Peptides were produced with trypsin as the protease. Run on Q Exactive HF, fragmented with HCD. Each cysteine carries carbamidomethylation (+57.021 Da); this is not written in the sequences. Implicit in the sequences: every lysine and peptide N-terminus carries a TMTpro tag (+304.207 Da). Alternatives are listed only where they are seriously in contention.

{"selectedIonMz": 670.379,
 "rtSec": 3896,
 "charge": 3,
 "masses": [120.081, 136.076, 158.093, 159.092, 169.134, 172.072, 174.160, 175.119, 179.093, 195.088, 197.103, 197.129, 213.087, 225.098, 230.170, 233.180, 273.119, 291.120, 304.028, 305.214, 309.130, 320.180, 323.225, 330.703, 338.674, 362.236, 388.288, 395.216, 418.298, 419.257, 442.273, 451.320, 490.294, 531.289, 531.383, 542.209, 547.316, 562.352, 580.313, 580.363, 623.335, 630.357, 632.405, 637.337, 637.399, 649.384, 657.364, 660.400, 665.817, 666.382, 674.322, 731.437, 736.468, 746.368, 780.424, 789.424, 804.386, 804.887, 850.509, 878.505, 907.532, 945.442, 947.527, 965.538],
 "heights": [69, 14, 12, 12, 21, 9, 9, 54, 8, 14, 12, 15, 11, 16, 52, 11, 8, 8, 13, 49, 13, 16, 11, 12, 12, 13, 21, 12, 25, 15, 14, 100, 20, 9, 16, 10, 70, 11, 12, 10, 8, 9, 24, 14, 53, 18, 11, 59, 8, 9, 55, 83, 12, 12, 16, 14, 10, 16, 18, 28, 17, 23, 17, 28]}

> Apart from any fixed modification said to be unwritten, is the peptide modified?
No.

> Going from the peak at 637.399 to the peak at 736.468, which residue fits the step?
Gap of 99.069 observed, consistent with residue mass 99.068 for valine (V).

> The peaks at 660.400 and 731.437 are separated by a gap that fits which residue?
Spacing 71.037 -> alanine (A), residue mass 71.037.

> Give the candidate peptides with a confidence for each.
GQGIAFSHGNVWK
Confidence: 0.99

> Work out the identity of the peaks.
120.081 is imm F | 159.092 is imm W | 172.072 is internal GN | 195.088 is internal HG | 197.103 is internal SH-CO | 225.098 is internal SH | 305.214 is intact tag | 309.130 is internal HGN | 362.236 is b1 | 451.320 is y1 | 490.294 is b2 | 547.316 is b3 | 580.313 is b9(2+) | 632.405 is a4 | 637.337 is b10(2+) | 637.399 is y2 | 660.400 is b4 | 731.437 is b5 | 736.468 is y3 | 850.509 is y4 | 878.505 is b6 | 907.532 is y5 | 947.527 is b7-H2O | 965.538 is b7